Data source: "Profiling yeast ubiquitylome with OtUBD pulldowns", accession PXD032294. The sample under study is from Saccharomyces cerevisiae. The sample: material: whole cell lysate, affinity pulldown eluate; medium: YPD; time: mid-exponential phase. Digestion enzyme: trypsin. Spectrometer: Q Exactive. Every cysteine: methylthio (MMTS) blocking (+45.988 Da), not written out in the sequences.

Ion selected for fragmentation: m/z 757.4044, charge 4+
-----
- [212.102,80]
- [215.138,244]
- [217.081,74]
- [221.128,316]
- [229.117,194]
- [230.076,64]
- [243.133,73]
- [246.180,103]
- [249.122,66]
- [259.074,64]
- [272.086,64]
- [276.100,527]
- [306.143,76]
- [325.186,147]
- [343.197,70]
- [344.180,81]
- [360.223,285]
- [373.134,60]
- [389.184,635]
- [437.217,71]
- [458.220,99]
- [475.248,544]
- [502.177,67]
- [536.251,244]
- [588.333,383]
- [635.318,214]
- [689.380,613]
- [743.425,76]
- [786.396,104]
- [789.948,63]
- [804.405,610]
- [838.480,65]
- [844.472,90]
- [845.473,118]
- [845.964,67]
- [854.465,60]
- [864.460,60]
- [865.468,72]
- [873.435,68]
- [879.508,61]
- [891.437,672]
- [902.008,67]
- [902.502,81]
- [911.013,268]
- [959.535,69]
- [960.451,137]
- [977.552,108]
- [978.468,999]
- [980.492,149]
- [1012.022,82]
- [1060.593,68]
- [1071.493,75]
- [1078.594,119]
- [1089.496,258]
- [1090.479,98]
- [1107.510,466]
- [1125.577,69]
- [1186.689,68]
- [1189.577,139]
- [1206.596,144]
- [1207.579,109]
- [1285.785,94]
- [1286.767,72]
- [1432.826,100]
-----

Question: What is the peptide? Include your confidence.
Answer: M(ox)QIFVKTLTGKTITLEVESSDTIDNVK, confident, 99%

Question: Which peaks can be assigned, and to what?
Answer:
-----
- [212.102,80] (b2-CH4SO+)
- [215.138,244] (int(TL))
- [217.081,74] (int(ES))
- [221.128,316] (?)
- [229.117,194] (int(EV))
- [230.076,64] (int(DN))
- [243.133,73] (int(LE))
- [246.180,103] (y2+)
- [249.122,66] (?)
- [259.074,64] (b2-NH3+)
- [272.086,64] (?)
- [276.100,527] (b2+)
- [306.143,76] (?)
- [325.186,147] (b3-CH4SO+)
- [343.197,70] (y3-NH3+)
- [344.180,81] (int(TLE))
- [360.223,285] (y3+)
- [373.134,60] (?)
- [389.184,635] (b3+)
- [437.217,71] (y8-H2O++)
- [458.220,99] (y4-NH3+)
- [475.248,544] (y4+)
- [502.177,67] (?)
- [536.251,244] (b4+)
- [588.333,383] (y5+)
- [635.318,214] (b5+)
- [689.380,613] (y6+)
- [743.425,76] (?)
- [786.396,104] (y7-H2O+)
- [789.948,63] (b14++)
- [804.405,610] (y7+)
- [838.480,65] (?)
- [844.472,90] (?)
- [845.473,118] (?)
- [845.964,67] (?)
- [854.465,60] (?)
- [864.460,60] (b7+)
- [865.468,72] (?)
- [873.435,68] (y8-H2O+)
- [879.508,61] (?)
- [891.437,672] (y8+)
- [902.008,67] (b16-H2O++)
- [902.502,81] (b16-NH3++)
- [911.013,268] (b16++)
- [959.535,69] (b8-H2O+)
- [960.451,137] (y9-H2O+)
- [977.552,108] (b8+)
- [978.468,999] (y9+)
- [980.492,149] (?)
- [1012.022,82] (?)
- [1060.593,68] (?)
- [1071.493,75] (?)
- [1078.594,119] (b9+)
- [1089.496,258] (y10-H2O+)
- [1090.479,98] (y10-NH3+)
- [1107.510,466] (y10+)
- [1125.577,69] (?)
- [1186.689,68] (?)
- [1189.577,139] (?)
- [1206.596,144] (?)
- [1207.579,109] (?)
- [1285.785,94] (?)
- [1286.767,72] (?)
- [1432.826,100] (?)
-----

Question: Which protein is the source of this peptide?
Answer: Ubiquitin-ribosomal protein eL40A fusion protein (RPL40A, P0CH08), residues 1 to 27 (shared; other genes: 2).